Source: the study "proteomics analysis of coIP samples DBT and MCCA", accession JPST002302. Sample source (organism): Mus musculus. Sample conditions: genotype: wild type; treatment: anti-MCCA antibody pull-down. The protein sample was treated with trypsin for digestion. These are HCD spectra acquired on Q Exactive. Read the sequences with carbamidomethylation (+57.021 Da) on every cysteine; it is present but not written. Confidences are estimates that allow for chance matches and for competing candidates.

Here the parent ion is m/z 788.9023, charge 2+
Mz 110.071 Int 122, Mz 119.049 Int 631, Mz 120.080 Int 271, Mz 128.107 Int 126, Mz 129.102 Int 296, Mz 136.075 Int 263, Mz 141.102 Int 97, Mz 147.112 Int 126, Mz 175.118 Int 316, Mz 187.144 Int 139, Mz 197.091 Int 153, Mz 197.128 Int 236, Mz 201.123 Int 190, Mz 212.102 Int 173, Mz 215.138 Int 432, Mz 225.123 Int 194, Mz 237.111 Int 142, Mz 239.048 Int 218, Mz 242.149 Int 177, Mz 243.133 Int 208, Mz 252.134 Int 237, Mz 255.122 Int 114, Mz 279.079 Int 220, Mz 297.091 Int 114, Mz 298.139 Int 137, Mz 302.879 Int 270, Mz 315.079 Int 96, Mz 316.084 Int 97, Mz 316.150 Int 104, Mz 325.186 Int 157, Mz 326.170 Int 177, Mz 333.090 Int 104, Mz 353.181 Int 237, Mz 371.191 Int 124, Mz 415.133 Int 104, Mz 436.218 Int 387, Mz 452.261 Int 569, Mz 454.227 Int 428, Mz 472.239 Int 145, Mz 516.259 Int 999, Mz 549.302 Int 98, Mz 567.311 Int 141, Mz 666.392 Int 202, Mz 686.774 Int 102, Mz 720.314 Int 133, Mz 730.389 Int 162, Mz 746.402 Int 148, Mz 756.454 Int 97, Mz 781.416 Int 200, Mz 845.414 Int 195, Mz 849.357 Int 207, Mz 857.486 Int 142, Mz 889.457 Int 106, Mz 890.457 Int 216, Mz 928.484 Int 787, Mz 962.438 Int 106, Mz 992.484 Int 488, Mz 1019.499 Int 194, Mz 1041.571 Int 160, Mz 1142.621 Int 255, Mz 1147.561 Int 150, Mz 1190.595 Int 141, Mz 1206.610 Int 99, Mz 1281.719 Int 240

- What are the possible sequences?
  - ELQTIFDTLPPM(ox)R: 0.99

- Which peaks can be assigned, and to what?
  120.080: immonium F | 175.118: y1+ | 215.138: a2+ | 225.123: b2-H2O+ | 243.133: b2+ | 353.181: b3-H2O+ | 371.191: b3+ | 452.261: y4-CH4SO+ | 454.227: b4-H2O+ | 472.239: b4+ | 516.259: y4+ | 567.311: b5-H2O+ | 666.392: y6-CH4SO+ | 730.389: y6+ | 781.416: y7-CH4SO+ | 845.414: y7+ | 928.484: y8-CH4SO+ | 992.484: y8+ | 1041.571: y9-CH4SO+ | 1142.621: y10-CH4SO+ | 1206.610: y10+

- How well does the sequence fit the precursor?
  Compared with the calculated m/z (788.9056), the error amounts to -4.2 ppm.